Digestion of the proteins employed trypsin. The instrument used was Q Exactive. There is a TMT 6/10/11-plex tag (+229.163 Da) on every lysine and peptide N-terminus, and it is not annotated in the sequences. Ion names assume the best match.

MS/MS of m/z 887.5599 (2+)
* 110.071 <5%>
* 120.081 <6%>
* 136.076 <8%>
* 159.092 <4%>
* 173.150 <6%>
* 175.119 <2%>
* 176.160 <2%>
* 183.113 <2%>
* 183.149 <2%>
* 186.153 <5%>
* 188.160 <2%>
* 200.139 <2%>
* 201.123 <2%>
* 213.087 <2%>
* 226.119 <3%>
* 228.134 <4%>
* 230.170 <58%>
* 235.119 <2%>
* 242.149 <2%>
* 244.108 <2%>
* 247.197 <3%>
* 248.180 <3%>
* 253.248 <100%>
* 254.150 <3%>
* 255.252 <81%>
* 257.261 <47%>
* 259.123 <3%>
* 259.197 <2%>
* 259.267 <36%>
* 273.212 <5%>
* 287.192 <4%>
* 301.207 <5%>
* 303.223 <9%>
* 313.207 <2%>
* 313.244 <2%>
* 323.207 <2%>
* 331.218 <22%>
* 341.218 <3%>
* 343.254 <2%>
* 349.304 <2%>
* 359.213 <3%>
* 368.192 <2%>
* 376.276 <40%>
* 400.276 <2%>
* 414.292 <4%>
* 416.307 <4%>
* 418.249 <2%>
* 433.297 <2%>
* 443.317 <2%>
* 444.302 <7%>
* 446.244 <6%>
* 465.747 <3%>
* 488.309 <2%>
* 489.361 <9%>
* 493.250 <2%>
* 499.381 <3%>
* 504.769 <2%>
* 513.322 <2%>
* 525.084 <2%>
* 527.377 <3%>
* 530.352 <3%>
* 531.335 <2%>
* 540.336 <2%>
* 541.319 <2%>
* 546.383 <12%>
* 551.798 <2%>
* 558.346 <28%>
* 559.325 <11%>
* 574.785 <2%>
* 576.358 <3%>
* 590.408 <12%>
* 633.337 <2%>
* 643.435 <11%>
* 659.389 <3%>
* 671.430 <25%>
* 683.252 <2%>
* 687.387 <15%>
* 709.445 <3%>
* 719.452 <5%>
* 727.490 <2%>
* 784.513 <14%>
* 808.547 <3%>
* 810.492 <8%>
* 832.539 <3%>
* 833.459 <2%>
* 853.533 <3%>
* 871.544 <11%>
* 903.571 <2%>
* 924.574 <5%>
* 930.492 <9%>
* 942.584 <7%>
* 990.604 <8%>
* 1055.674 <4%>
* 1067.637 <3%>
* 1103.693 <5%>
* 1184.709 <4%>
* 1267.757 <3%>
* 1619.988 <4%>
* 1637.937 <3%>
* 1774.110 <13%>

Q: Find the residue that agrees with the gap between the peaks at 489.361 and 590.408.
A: The interval measures 101.047 and matches threonine (T), residue mass 101.048.

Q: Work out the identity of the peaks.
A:
376.276	y1 +K
489.361	y2 +I
590.408	y3 +T
719.452	y4 +E
832.539	y5 +L
903.571	y6 +A
990.604	y7 +S
1103.693	y8 +L
331.218	b1 +T
444.302	b2 +I
558.346	b3 +N
671.430	b4 +L
784.513	b5 +L
871.544	b6 +S
942.584	b7 +A
1055.674	b8 +L
1184.709	b9 +E
540.336	b3-H2O
541.319	b3-NH3
853.533	b6-H2O
924.574	b7-H2O
1267.757	b10-H2O
303.223	a1
416.307	a2
530.352	a3
643.435	a4
1774.110	precursor
341.218	int. INL
230.170	intact tag

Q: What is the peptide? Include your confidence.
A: TINLLSALETIK
Est. probability: 99%

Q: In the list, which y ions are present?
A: y1, y2, y3, y4, y5, y6, y7 and y8.

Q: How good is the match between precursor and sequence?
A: The mass error is +2.0 ppm, as the calculated m/z is 887.5581.

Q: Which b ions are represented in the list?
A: b1, b2, b3, b4, b5, b6, b7, b8 and b9.